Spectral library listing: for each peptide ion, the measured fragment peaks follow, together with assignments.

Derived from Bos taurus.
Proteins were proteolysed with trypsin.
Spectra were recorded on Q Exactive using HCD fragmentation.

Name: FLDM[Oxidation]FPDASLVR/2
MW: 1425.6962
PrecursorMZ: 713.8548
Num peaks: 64
141.102 14
147.113 51
157.135 9
171.113 10
173.130 10
175.119 29 y(1)
183.114 14
200.104 15
200.139 67
201.123 40
211.144 14
212.103 12
213.087 20
215.138 14
228.134 39
229.117 17
233.164 62 a(2)
243.135 14
244.092 12
260.197 36
261.159 33 b(2)
263.070 17
263.103 16
263.141 11
276.134 11
303.974 42
376.190 16 b(3)
378.130 18
416.227 15
440.203 10
449.169 18
472.273 13
534.255 13
538.759 21
545.340 20 y(5)
563.258 16
564.268 14
660.374 16 y(6)
676.348 16
682.355 12
690.322 18
750.898 37
757.418 100 y(7)
793.439 12
807.431 14
813.442 38
831.394 13
839.412 22
848.393 17
849.404 28
863.982 17
864.484 54
885.392 14
904.483 34 y(8)
951.532 16
957.495 14
969.505 13
972.012 24
977.573 24
1076.520 20
1102.544 16
1114.584 14
1166.557 27 y(10)
1333.667 14
Probability: 99%

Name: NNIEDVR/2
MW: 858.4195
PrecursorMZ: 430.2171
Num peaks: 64
145.097 10
147.113 22
155.081 10
159.078 8
159.092 11
167.081 15
173.092 15
175.119 38 y(1)
183.077 9
184.072 18
185.165 18
195.076 34
197.129 9
203.103 13
212.067 29 b(2)-NH3
213.087 34
217.013 30
227.103 16
229.092 37 b(2)
231.096 18
232.141 12
241.081 36
246.181 11
252.107 9
266.114 11
266.161 12
274.187 100 y(2)
280.130 12
284.171 27
308.124 9
325.152 10 b(3)-NH3
342.019 13
343.015 9
347.168 11
350.694 19
355.176 12
356.172 12
359.029 11
360.029 37
361.025 19
380.690 10
389.214 38 y(3)
395.156 13
414.704 11
415.206 11
450.221 10
452.205 8
472.209 9
472.277 10
500.244 22 y(4)-H2O
505.738 13
506.240 15
518.258 51 y(4)
547.247 8
598.310 31
618.321 25
623.317 10
631.342 47 y(5)
646.316 19
727.349 16
728.355 16 y(6)-NH3
731.403 9
755.368 13
828.400 12
Probability: 99%